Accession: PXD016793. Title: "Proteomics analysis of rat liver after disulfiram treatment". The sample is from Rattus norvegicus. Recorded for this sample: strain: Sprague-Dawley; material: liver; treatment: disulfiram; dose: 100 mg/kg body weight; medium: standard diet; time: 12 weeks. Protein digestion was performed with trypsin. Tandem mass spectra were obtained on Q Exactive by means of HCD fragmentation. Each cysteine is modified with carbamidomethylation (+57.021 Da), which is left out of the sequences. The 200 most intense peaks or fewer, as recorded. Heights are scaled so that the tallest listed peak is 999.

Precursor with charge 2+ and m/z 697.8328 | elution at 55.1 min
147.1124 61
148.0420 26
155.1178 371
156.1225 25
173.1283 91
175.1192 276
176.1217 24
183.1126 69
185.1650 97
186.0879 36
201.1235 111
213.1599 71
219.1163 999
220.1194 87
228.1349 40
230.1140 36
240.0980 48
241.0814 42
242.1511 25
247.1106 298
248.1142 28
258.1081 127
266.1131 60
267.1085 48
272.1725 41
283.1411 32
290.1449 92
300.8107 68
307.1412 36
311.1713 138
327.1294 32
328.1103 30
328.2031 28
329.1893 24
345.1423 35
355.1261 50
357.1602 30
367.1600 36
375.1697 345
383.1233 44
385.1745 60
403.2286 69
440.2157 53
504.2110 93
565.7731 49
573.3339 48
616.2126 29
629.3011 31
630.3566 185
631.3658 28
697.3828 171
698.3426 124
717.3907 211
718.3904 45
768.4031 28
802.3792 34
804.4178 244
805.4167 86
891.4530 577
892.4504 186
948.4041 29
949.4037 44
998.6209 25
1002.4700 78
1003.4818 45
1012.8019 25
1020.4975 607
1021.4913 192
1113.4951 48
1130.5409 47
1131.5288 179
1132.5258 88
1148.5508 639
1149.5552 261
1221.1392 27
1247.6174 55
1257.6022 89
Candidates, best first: {"M(+15.99)VQESSSGGLLDR": "99%"}
PTMs: oxidation on M1
Chemical formula: C55H95N17O23S
Monoisotopic mass: 1393.6507 Da
Precursor mass error: +0.2 ppm
Cleavages seen: 11 of 12
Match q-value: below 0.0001
Observed mass: 1393.651 Da
Fragment ions: 175.1192 is y1, 290.1449 is y2, 403.2286 is y3, 573.3339 is y5, 630.3566 is y6, 717.3907 is y7, 804.4178 is y8, 891.4530 is y9, 1020.4975 is y10, 1148.5508 is y11, 1247.6174 is y12, 247.1106 is b2, 375.1697 is b3, 504.2110 is b4, 1130.5409 is y11-H2O, 1131.5288 is y11-NH3, 565.7731 is y11-H2O++, 183.1126 is b2-CH4SO, 311.1713 is b3-CH4SO, 357.1602 is b3-H2O, 440.2157 is b4-CH4SO, 219.1163 is a2, 228.1349 is internal-VQ, 230.1140 is internal-QE-CO, 240.0980 is internal-QE-H2O, 258.1081 is internal-QE, 327.1294 is internal-QES-H2O, 345.1423 is internal-QES, 176.1217 is y1 isotope, 220.1194 is a2 isotope, 248.1142 is b2 isotope, 631.3658 is y6 isotope, 718.3904 is y7 isotope, 805.4167 is y8 isotope, 892.4504 is y9 isotope, 1132.5258 is y11-NH3 isotope, 1149.5552 is y11 isotope